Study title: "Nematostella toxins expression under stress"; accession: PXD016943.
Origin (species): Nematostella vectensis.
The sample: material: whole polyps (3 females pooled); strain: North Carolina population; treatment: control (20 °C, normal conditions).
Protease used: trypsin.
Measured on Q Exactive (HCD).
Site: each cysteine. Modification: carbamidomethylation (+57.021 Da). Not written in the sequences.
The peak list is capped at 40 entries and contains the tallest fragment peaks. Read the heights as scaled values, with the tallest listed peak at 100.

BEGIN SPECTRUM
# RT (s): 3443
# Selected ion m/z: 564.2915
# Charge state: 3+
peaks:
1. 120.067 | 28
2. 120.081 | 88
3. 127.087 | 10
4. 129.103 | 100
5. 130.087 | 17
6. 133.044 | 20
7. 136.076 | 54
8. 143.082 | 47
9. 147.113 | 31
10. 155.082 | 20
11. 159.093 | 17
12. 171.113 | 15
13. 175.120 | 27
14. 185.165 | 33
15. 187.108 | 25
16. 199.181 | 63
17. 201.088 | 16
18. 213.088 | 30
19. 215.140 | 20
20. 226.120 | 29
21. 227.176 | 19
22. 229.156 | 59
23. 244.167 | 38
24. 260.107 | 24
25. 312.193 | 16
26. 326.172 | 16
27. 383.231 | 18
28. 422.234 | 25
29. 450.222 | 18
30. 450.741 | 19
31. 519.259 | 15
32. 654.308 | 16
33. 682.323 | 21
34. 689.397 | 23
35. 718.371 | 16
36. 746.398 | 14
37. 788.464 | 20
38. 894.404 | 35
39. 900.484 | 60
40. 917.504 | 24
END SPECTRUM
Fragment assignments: {"900.484": "y8-NH3", "143.082": "b2", "175.120": "y1", "917.504": "y8", "689.397": "y6", "133.044": "imm. C(cam)", "788.464": "y7", "450.741": "y8-NH3 2+"}
Candidate sequences: {"AAEACGTLEVDSALKR": 0.90}
Molecular formula: C69H119N21O26S; Calculated mass: 1689.8356 Da; Precursor mass error: +10.1 ppm; Explained intensity: 20%; Order taken from the database: E3-L8, D11-K15